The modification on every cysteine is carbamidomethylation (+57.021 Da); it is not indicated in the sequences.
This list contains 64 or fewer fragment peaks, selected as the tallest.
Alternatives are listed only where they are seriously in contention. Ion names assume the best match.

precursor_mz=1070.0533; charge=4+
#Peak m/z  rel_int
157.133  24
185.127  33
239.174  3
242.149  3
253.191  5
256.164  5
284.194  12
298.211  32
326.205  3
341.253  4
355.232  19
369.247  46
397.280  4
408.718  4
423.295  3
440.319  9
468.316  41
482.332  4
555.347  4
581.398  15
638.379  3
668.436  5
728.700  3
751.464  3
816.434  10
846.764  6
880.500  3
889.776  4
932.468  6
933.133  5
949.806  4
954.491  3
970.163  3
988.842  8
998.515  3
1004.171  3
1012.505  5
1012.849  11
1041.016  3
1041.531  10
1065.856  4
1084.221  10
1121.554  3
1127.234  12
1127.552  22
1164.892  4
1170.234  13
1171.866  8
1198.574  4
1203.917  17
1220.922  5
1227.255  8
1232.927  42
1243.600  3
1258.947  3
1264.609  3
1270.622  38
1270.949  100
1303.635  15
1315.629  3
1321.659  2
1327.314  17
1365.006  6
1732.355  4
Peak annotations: 816.434 = y7; 408.718 = y7^2; 728.700 = y19^3; 846.764 = y23^3; 988.842 = y27^3; 1012.505 = y28^3 +A; 1041.531 = y29^3 +S; 1084.221 = y30^3 +Q; 1127.234 = y31^3 +E; 1170.234 = y32^3 +E; 1203.917 = y33^3 +T; 1232.927 = y34^3 +S; 1270.622 = y35^3 +L; 1303.635 = y36^3 +V; 1327.314 = y37^3 +A; 1365.006 = y38^3 +I; 185.127 = b2 +AI; 298.211 = b3 +I; 369.247 = b4 +A; 468.316 = b5 +V; 581.398 = b6 +L; 668.436 = b7 +S; 751.464 = b8-H2O; 880.500 = b9-H2O; 157.133 = a2; 341.253 = a4; 440.319 = a5; 242.149 = int. LQ; 284.194 = int. IAV; 397.280 = int. IIAV; 1270.949 = y35^3 13C
Proposed sequence: AIIAVLSTEEQSAGLQQPSGIGQRPRPMSSEELPLASSWR
Certainty: 90%
Competing matches: n/a
PTMs: none
Theoretical neutral mass: 4276.1910 Da
Mass error: -1.6 ppm
Cleavages seen: 15 of 39
From protein: 3'-5' RNA helicase YTHDC2 (YTHDC2, Q9H6S0)
Precursor neutral mass: 4276.184 Da
Order not fixed by the main ion series: A1-I2, G14-Q17, P18-I21, G22-L33, P34-R40

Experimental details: The sample derives from Homo sapiens. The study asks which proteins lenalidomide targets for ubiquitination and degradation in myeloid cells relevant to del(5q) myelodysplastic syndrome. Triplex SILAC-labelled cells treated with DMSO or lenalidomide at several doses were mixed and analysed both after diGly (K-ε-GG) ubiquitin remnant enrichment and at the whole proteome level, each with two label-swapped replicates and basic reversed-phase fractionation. Experimental condition: extract: whole proteome; method: triplex SILAC (light/medium/heavy), basic reversed-phase fractionation, Q Exactive; silac mix: light lenalidomide 1 uM, medium lenalidomide 10 uM, heavy DMSO; fraction: 21. Proteins were proteolysed with trypsin. Fragmentation by HCD.